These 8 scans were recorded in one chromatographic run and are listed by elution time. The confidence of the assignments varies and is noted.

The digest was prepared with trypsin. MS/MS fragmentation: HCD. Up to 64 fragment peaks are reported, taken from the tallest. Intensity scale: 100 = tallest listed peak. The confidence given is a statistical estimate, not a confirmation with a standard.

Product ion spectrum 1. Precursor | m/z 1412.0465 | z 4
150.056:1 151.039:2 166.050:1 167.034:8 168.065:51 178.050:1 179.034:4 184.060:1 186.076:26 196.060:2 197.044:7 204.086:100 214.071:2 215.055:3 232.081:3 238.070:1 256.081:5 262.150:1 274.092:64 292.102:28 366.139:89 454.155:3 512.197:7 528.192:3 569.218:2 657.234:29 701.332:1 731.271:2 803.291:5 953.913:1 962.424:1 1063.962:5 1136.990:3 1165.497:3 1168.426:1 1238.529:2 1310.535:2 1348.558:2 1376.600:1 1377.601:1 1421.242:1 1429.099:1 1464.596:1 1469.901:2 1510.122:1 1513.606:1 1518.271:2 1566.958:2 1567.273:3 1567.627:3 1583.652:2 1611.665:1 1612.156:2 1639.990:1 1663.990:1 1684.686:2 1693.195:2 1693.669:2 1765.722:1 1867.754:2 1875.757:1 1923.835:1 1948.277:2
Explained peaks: no assignments
Peptide matches: no peptide assigned

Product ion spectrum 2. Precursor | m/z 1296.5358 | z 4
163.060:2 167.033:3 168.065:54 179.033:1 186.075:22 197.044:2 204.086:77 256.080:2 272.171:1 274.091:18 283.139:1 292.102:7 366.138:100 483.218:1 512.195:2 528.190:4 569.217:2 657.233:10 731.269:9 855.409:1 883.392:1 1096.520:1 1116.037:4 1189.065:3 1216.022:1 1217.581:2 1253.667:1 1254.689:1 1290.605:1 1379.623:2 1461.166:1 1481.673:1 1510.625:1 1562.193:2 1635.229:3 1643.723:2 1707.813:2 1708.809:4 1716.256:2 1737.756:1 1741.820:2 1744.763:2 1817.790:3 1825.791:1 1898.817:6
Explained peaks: no assignments
Peptide matches: no reliable match

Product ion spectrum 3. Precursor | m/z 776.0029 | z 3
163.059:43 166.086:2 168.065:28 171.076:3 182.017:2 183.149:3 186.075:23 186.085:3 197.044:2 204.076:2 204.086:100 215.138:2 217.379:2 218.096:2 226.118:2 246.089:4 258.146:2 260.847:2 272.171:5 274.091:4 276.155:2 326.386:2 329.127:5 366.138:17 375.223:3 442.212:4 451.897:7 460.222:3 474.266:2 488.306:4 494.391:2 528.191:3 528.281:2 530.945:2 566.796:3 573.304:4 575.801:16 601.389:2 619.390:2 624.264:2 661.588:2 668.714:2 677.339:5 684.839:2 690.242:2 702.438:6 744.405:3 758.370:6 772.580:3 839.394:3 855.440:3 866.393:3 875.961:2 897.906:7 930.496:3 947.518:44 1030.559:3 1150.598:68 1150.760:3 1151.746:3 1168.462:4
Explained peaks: 168.065 [HexNAc-2H2O oxonium]; 186.075 [HexNAc-H2O oxonium]; 204.086 [HexNAc oxonium]; 215.138 [internal TL]; 218.096 [a2]; 246.089 [b2]; 258.146 [y2-H2O]; 276.155 [y2]; 329.127 [b3-H2O]; 366.138 [HexHexNAc oxonium]; 375.223 [y3]; 442.212 [b4-H2O]; 451.897 [Y2^3]; 460.222 [b4]; 474.266 [Y0^2]; 488.306 [y4]; 528.191 [Hex2HexNAc oxonium]; 573.304 [b5]; 575.801 [Y1^2]; 601.389 [y5]; 677.339 [Y2^2]; 702.438 [y6]; 758.370 [Y3^2]; 839.394 [Y4^2]; 947.518 [Y0]; 1150.598 [Y1]
Peptide matches:
* N[Glycan:HexNAc2Hex6]MTLLVEK | very likely, 90%

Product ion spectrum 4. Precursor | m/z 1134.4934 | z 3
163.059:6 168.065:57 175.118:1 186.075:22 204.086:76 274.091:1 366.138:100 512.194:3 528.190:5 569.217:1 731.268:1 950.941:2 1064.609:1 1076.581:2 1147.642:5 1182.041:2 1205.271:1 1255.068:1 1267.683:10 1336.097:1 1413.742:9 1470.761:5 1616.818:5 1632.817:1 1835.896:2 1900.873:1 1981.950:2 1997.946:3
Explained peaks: no assignments
Peptide matches: no peptide assigned

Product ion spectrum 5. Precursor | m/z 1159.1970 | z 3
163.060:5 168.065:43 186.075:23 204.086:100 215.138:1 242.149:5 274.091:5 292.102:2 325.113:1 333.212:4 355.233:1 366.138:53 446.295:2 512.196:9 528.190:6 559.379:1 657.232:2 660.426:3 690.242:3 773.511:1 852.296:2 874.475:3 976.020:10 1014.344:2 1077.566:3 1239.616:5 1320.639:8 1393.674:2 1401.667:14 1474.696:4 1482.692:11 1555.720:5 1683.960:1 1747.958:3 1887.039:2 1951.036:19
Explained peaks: 168.065 [HexNAc-2H2O oxonium]; 186.075 [HexNAc-H2O oxonium]; 204.086 [HexNAc oxonium]; 215.138 [y4-NH3^2]; 242.149 [b2]; 333.212 [y3]; 355.233 [b3]; 366.138 [HexHexNAc oxonium]; 446.295 [y4]; 512.196 [HexHexNAcFuc oxonium]; 528.190 [Hex2HexNAc oxonium]; 559.379 [y5]; 660.426 [y6]; 773.511 [y7]; 874.475 [Y0^2]; 976.020 [Y1^2]; 1077.566 [Y2^2]; 1239.616 [Y4^2]; 1320.639 [Y5^2]; 1747.958 [Y0]; 1951.036 [Y1]
Peptide matches:
* LQLSNGNM[Oxidation]TLTLLSVK with an N-glycan of about 1728 Da, composition not settled | very likely, 90%

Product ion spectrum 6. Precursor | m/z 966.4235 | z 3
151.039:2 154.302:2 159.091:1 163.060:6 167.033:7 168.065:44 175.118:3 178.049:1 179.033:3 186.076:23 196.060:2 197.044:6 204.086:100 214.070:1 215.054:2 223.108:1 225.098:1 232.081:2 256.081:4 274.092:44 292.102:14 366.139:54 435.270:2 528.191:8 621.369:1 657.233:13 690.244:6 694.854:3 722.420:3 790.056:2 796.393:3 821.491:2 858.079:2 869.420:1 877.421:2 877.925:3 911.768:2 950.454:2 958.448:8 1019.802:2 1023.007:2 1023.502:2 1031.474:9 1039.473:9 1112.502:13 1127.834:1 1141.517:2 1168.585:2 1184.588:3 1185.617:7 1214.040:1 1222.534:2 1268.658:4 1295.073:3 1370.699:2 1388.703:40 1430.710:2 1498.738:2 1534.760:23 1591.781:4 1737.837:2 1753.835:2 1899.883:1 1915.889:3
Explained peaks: 168.065 [HexNAc-2H2O oxonium]; 175.118 [y1]; 186.076 [HexNAc-H2O oxonium]; 204.086 [HexNAc oxonium]; 223.108 [a2]; 366.139 [HexHexNAc oxonium]; 435.270 [y3]; 528.191 [Hex2HexNAc oxonium]; 621.369 [y5]; 694.854 [Y1^2]; 722.420 [y6]; 796.393 [Y2^2]; 821.491 [y7]; 869.420 [Y2+Fuc^2]; 877.421 [Y3^2]; 877.925 [Y3^2 M+1]; 958.448 [Y4^2]; 1039.473 [Y5^2]; 1185.617 [Y0]; 1388.703 [Y1]; 1534.760 [Y1+Fuc]; 1591.781 [Y2]; 1737.837 [Y2+Fuc]; 1753.835 [Y3]; 1915.889 [Y4]
Peptide matches:
* SYNVTSVLFR with an N-glycan of about 1712 Da, composition not settled | very likely, 90%

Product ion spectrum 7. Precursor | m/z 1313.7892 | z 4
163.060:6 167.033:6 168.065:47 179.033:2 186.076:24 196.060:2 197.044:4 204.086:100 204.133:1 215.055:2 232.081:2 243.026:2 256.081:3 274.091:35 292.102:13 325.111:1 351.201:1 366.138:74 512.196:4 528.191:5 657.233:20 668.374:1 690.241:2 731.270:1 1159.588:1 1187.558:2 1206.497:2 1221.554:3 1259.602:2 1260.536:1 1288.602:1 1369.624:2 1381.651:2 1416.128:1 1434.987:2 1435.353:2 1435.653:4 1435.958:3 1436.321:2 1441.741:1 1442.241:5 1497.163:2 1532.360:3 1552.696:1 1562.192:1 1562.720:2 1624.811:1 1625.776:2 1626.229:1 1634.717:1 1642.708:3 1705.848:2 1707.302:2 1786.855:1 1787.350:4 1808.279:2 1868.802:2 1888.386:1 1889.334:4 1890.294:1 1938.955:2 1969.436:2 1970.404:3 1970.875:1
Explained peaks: no assignments
Peptide matches: not identified

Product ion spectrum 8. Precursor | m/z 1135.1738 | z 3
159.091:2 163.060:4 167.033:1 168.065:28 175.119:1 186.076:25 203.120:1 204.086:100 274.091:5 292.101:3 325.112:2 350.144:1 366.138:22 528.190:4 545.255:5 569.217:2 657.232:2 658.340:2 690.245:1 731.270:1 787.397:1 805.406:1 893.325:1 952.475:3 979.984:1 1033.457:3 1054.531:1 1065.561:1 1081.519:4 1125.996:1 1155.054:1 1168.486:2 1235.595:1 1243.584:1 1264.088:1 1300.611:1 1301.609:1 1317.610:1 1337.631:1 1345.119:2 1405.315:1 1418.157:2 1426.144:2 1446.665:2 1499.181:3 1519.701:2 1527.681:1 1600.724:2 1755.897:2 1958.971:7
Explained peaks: 168.065 [HexNAc-2H2O oxonium]; 186.076 [HexNAc-H2O oxonium]; 204.086 [HexNAc oxonium]; 366.138 [HexHexNAc oxonium]; 528.190 [Hex2HexNAc oxonium]; 545.255 [y5]; 658.340 [y6]; 787.397 [b8-NH3]; 805.406 [y7]; 952.475 [y8]; 979.984 [Y1^2]; 1065.561 [y9]; 1243.584 [Y4^2]; 1755.897 [Y0]; 1958.971 [Y1]
Peptide matches:
* YLGNATAIFFLPDEGK, glycosylated (about 1648 Da of glycan, composition uncertain) | very likely, 90%